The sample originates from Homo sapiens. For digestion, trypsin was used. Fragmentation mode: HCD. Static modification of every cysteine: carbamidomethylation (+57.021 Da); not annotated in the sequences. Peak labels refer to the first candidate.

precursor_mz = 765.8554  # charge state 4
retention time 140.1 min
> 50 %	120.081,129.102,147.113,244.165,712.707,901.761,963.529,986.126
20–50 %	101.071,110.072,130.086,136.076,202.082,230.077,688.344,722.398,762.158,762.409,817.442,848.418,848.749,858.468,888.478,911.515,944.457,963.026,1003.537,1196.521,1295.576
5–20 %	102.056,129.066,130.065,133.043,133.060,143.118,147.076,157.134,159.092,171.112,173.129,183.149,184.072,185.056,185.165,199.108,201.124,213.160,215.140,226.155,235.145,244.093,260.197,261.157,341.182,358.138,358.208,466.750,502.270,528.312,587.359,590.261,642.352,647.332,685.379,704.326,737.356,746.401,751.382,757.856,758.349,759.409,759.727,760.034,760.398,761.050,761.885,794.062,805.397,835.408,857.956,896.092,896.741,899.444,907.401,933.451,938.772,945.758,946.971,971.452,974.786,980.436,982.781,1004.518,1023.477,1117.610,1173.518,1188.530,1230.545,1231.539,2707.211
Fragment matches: y1 +K (147.113), y2 +P (244.165), y3 +N (358.208), y5 +AV (528.312), y6 +C (688.344), y7 +F (835.408), y18^3 (712.707), y20^3 +ED (794.062), y21^3 +Y (848.418), y22^3 +C (901.761), y23^3 +Q (944.457), y24^3 +D (982.781), b2 +ND (230.077), b3 +Q (358.138), y1-18 (129.102), y1-17 (130.086), y2-18 (226.155), y3-17 (341.182), y12-18^2 (704.326), a2 (202.082), immonium Q (101.071), immonium E (102.056), immonium F (120.081), immonium C(cam) (133.043), immonium Y (136.076), immonium W (159.092), y21^3 13C (848.749)
Assignment: NDQCYEDIRVSRVTWDSTFCAVNPK
Assignment confidence: high, 99%
Modified residues: only the fixed ones; Formula: C130H198N38O44S2; Bond coverage: 12 of 24; Source protein: Coronin-1B (CORO1B, Q9BR76); Position in protein: 22-46; Protein's organism: Homo sapiens